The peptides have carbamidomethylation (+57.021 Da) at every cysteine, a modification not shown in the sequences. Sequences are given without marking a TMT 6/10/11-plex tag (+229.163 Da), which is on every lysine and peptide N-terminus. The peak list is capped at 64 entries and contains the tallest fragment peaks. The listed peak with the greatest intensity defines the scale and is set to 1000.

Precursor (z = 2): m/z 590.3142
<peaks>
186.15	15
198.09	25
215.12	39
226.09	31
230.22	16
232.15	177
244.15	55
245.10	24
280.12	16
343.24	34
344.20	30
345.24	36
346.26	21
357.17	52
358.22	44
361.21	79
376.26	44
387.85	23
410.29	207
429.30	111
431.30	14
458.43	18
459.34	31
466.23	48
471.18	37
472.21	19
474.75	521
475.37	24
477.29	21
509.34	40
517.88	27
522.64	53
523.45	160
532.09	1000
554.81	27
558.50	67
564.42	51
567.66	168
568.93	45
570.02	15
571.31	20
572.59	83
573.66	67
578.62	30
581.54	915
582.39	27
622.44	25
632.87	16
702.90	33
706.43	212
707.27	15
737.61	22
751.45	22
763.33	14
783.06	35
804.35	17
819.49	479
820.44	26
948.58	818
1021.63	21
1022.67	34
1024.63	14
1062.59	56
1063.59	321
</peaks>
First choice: QAYNLENV (confidence 0.99)
Modifications: only the fixed ones | Molecular formula: C49[13C]4H83N12[15N]O17 | Precursor mass error: +0.3 ppm | Explained intensity: 45% | Backbone bonds with an ion: 6 of 7 | Protein match: Protein polybromo-1 (PBRM1, Q86U86) | Precursor neutral mass: 1178.614 Da | Order not shown by the fragments: Y3-N4
Fragment annotation: prec-H2O 2+ at 581.54, b6 at 948.58, b5 at 819.49, b4 at 706.43, y2 at 232.15, b2 at 429.30, y3 at 361.21, b7 at 1062.59, a3 at 564.42, b1 at 358.22, y2-NH3 at 215.12, y3-H2O at 343.24, b5 iso1 at 820.44, y6 at 751.45, b4 iso1 at 707.27

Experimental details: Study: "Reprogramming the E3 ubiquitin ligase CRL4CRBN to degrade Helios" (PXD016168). Origin (species): Homo sapiens. Recorded for this sample: run type: fraction series; strain: Jurkat; material: cells; health: T-cell acute lymphoblastic leukemia cell line; time: 4 hours; tmt channels: vehicle (DMSO) x3, ALV1 1 µM, ALV2 1 µM; fraction: 24. Proteolysis: trypsin. Spectra from Orbitrap Fusion Lumos, fragmentation method CID. Fragment masses are of low resolution, good to about 0.5 m/z.